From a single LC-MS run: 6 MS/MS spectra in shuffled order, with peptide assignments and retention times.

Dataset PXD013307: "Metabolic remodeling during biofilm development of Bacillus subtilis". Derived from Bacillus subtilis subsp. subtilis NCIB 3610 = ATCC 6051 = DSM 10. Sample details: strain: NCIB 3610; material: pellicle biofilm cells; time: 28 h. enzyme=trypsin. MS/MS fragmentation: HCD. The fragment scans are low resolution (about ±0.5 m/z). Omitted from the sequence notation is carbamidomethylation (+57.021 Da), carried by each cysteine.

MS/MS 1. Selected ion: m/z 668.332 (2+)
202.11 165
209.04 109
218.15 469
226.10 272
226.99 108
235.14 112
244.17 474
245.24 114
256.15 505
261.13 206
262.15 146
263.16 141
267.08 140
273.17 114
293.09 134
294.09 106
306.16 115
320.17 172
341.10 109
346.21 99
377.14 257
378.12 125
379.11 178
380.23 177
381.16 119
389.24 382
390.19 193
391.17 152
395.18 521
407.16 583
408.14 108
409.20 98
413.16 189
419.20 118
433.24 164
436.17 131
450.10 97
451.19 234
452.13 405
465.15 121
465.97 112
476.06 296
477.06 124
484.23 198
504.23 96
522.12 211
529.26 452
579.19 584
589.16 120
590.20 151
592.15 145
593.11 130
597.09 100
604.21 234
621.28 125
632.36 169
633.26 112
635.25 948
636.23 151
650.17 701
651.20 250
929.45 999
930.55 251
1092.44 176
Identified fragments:
- 226.10: b2-18
- 244.17: b2
- 379.11: a3
- 389.24: y4
- 407.16: b3
- 408.14: b3 isotope
- 504.23: b4
- 590.20: a5
- 929.45: y9
- 930.55: y9 isotope
- 1092.44: y10
Best candidate: DKYPNEISGGQK
Reliability: 0.99
Not ruled out: none in contention
Retention time: 19.4 min

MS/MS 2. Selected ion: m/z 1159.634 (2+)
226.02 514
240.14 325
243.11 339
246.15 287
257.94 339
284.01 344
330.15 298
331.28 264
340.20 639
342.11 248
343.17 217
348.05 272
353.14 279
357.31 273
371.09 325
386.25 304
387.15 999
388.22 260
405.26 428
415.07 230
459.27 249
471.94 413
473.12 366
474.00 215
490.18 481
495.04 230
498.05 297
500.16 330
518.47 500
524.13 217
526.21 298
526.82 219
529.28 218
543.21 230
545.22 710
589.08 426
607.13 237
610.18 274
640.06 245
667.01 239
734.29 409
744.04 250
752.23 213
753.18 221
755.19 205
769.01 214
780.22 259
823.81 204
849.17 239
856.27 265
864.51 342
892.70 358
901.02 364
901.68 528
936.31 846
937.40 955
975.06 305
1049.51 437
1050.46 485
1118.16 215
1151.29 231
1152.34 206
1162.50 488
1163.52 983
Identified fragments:
- 246.15: y2
- 284.01: b3
- 353.14: b4-18
- 371.09: b4
- 459.27: y4
- 500.16: b5-18
- 734.29: y6
- 849.17: y7
- 901.02: y15^2
- 936.31: y8
- 1049.51: y9
- 1162.50: y10
Best candidate: LGLSFPQNWLLLSDQFNVVK
Reliability: 0.99
Not ruled out: none in contention
Retention time: 70.7 min

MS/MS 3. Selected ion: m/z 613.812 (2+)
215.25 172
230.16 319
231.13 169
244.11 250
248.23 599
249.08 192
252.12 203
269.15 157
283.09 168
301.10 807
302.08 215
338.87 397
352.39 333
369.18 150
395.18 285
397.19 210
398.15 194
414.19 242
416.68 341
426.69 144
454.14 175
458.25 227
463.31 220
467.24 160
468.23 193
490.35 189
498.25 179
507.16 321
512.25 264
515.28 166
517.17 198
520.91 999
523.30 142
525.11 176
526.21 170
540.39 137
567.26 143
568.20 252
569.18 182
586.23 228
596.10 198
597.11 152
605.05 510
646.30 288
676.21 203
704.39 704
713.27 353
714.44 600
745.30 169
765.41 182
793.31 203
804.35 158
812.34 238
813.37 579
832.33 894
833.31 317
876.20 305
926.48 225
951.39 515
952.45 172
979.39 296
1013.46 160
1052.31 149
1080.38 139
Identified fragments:
- 248.23: y2
- 395.18: y3
- 416.68: b7^2
- 458.25: b4
- 463.31: y7^2
- 520.91: y8^2
- 523.30: y4
- 605.05: prec-18^2
- 704.39: b6
- 832.33: b7
- 833.31: b7 isotope
- 979.39: b8
- 1080.38: b9
Best candidate: ADDRFVQFTK
Reliability: 0.99
Not ruled out: none in contention
Retention time: 29.6 min

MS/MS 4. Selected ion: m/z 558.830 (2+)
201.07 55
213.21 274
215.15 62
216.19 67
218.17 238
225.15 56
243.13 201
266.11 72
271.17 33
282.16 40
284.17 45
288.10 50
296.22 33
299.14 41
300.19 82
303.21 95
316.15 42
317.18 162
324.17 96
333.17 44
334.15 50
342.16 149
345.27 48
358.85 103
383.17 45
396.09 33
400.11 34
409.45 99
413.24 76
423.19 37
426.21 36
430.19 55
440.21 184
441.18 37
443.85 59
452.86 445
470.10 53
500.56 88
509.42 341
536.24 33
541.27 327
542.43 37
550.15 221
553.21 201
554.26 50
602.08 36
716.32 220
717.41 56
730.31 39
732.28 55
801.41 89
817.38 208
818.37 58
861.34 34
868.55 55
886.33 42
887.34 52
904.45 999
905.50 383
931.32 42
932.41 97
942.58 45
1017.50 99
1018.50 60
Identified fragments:
- 213.21: b2
- 282.16: b3-18
- 300.19: b3
- 303.21: y2
- 358.85: y5^2
- 383.17: b4-18
- 409.45: y6^2
- 423.19: y3-17
- 440.21: y3
- 441.18: y3 isotope
- 452.86: y7^2
- 509.42: y8^2
- 553.21: y4
- 554.26: y4 isotope
- 716.32: y5
- 717.41: y5 isotope
- 817.38: y6
- 818.37: y6 isotope
- 887.34: y7-17
- 904.45: y7
- 905.50: y7 isotope
- 942.58: b8
- 1017.50: y8
- 1018.50: y8 isotope
Best candidate: VLSTYLHKR
Reliability: 0.99
Not ruled out: none in contention
Retention time: 21.8 min

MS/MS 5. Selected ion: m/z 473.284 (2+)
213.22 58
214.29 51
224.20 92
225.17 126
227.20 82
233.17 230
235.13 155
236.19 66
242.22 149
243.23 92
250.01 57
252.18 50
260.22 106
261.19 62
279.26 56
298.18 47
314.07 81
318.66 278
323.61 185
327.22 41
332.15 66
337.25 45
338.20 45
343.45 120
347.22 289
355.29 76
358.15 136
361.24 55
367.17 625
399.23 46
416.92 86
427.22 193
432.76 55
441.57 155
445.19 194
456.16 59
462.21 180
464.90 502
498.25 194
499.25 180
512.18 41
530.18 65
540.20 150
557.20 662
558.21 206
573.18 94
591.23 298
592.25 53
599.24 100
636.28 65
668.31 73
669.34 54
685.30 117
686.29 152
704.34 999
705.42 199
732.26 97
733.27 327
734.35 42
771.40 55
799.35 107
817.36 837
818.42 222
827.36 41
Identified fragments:
- 224.20: b2-18
- 225.17: b2-17
- 242.22: b2
- 260.22: y2
- 327.22: a3
- 337.25: b3-18
- 347.22: y3
- 355.29: b3
- 445.19: y4-17
- 462.21: y4
- 591.23: y5
- 592.25: y5 isotope
- 599.24: b5
- 668.31: b6-18
- 686.29: b6
- 704.34: y6
- 705.42: y6 isotope
- 771.40: a7
- 799.35: b7
- 817.36: y7
- 818.42: y7 isotope
Best candidate: KLIEDSIK
Reliability: 0.99
Not ruled out: none in contention
Retention time: 23.6 min

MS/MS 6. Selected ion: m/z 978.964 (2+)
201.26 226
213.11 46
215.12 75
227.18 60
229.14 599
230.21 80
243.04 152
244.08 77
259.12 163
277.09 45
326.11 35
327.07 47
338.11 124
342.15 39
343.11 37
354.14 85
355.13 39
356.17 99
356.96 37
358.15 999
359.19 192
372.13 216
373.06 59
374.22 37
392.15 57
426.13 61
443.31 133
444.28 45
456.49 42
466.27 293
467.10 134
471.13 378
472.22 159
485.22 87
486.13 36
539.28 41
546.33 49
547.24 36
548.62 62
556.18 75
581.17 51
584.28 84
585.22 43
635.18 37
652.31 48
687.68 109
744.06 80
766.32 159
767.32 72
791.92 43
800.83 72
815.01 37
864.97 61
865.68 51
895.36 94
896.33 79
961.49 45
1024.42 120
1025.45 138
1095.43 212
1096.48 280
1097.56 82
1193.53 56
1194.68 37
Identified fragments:
- 229.14: b2
- 338.11: y2
- 358.15: b3
- 359.19: b3 isotope
- 443.31: a4
- 466.27: y3
- 471.13: b4
- 472.22: b4 isotope
- 556.18: a5
- 581.17: y4
- 584.28: b5
- 585.22: b5 isotope
- 635.18: y5-17
- 652.31: y5
- 766.32: y6
- 767.32: y6 isotope
- 864.97: y14^2
- 895.36: y7
- 1024.42: y8
- 1095.43: y9
- 1193.53: y10-17
- 1194.68: y10-17 isotope
Best candidate: VEELLYDAEENADKYR
Reliability: 0.99
Not ruled out: none in contention
Retention time: 39.7 min